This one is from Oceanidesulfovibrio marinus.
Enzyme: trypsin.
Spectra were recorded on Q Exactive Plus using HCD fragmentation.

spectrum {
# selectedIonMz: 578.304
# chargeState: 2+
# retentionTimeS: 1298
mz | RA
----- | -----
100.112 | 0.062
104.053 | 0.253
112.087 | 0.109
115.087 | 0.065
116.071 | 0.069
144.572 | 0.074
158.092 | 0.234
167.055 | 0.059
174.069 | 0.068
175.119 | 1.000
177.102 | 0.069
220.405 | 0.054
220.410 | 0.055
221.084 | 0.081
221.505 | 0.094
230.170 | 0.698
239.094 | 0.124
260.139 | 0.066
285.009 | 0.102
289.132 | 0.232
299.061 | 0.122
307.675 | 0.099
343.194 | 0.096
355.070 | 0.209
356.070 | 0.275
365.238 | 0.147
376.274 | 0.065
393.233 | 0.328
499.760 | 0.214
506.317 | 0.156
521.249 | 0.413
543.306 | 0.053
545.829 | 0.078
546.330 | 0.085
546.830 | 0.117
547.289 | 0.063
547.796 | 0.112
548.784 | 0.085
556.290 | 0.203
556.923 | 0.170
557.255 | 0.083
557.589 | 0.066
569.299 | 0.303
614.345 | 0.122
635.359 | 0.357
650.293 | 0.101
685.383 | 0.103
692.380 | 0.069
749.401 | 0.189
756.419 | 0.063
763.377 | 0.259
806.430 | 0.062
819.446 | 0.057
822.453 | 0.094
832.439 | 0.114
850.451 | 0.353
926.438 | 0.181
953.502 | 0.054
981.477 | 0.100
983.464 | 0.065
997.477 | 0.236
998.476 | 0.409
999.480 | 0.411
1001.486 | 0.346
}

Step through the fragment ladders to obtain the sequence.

Precursor m/z 578.304, charge 2+, neutral mass 1154.593 Da.

y ions read from the C-terminal end; the starting point is water plus a proton (19.018):
y1 175.119: +156.101 = R
y 521.249: +346.130 = a gap, left open
y 650.293: +129.044 = E
y 763.377: +113.084 = L/I
Delta mass, final y ion to intact peptide (MH+): 392.22 = Y with the terminal +229.16

Reading the b ions from the N-terminus, with a proton (1.007) as the start:
b1 393.233: +392.226 = Y with the terminal +229.16
b2 506.317: +113.084 = L/I
b3 635.359: +129.042 = E
b4 692.380: +57.021 = G
b5 749.401: +57.021 = G
b6 850.451: +101.050 = T
Interval from the last b ion to the full peptide (MH+ less H2O): 287.14 = maybe M + R, or T + W; order not shown

b 850.451 plus y 175.119 differs from the neutral mass plus two protons by 131.04 = M

The matched peptide reads [+229.1629]-YLEGGTMR and has a calculated mass of 1154.596 Da. Caveat: nothing in these steps tells L from I.

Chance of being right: 99%
Assignments: imm(M) at 104.05, imm(R-17) at 112.09, y1-17 at 158.09, y1 at 175.12, whole tag at 230.17, y2-17 at 289.13, a1 at 365.24, b1 at 393.23, b2 at 506.32, y5 at 521.25, parent-18^2 at 569.30, b3 at 635.36, y6 at 650.29, b4 at 692.38, b5 at 749.40, y7 at 763.38, a6 at 822.45, b6-18 at 832.44, b6 at 850.45